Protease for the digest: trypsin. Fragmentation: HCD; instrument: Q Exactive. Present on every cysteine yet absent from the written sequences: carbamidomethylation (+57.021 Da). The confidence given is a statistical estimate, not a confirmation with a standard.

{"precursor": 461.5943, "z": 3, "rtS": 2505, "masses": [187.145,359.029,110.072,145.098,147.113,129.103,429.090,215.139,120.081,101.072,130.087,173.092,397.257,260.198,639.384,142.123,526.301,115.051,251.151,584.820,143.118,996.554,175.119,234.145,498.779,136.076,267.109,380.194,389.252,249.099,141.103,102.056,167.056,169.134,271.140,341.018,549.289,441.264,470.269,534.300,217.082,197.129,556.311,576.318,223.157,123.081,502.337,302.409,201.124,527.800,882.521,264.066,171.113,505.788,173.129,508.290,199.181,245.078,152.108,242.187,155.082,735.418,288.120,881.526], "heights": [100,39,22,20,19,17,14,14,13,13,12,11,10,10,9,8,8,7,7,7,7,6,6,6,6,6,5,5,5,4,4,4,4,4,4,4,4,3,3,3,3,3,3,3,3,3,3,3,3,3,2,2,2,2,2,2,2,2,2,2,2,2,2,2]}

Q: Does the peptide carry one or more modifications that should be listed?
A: Yes, a diglycine remnant of ubiquitin on K6.

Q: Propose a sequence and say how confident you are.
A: TLTADK(+114.04)LEHLK (confidence 0.99)

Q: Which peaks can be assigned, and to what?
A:
  147.113 y1+
  260.198 y2+
  397.257 y3+
  526.301 y4+
  639.384 y5+
  881.526 y6+
  441.264 y6++
  996.554 y7+
  498.779 y7++
  534.300 y8++
  584.820 y9++
  215.139 b2+
  129.103 y1-H2O+
  130.087 y1-NH3+
  242.187 y2-H2O+
  508.290 y4-H2O+
  197.129 b2-H2O+
  187.145 a2+
  145.098 internal-TA-CO
  155.082 internal-TA-H2O
  173.092 internal-TA
  223.157 internal-HL-CO
  249.099 internal-EH-H2O
  251.151 internal-HL
  267.109 internal-EH
  288.120 internal-TAD
  380.194 internal-LEH
  102.056 imm E
  110.072 imm H